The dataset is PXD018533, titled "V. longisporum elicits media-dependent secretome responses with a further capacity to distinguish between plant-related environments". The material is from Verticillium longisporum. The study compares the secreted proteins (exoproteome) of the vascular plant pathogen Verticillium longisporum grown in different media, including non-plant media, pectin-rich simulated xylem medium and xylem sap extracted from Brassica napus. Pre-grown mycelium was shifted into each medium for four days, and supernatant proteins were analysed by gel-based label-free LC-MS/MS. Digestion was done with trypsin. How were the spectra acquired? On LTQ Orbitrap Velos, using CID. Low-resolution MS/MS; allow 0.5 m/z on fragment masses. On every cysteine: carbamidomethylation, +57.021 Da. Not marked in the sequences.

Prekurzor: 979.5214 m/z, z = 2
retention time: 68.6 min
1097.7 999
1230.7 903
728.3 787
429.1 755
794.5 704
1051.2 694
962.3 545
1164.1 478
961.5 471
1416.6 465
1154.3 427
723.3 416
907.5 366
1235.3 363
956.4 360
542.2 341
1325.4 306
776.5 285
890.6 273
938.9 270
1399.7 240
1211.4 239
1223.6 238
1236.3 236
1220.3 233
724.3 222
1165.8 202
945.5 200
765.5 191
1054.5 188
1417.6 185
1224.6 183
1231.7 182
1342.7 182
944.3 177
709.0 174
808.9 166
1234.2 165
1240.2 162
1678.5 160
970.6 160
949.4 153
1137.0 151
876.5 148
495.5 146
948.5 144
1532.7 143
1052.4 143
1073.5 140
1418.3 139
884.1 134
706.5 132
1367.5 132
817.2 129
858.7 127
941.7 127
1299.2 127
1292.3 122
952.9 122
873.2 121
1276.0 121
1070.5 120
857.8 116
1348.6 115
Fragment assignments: 429.1 [b4] | 495.5 [y4] | 542.2 [b5] | 709.0 [y13++] | 723.3 [y7] | 724.3 [y7 iso1] | 728.3 [b6] | 765.5 [y14++] | 794.5 [y8] | 858.7 [y16++] | 907.5 [y9] | 970.6 [parent-H2O++] | 1230.7 [y12] | 1231.7 [y12 iso1] | 1399.7 [y13-NH3] | 1416.6 [y13] | 1417.6 [y13 iso1] | 1532.7 [b15-H2O]
Match: [Formyl]-ITGEIWPLILAGGNSNFK 0.90
Intensity explained: 38%
Backbone bonds with an ion: 8 of 17
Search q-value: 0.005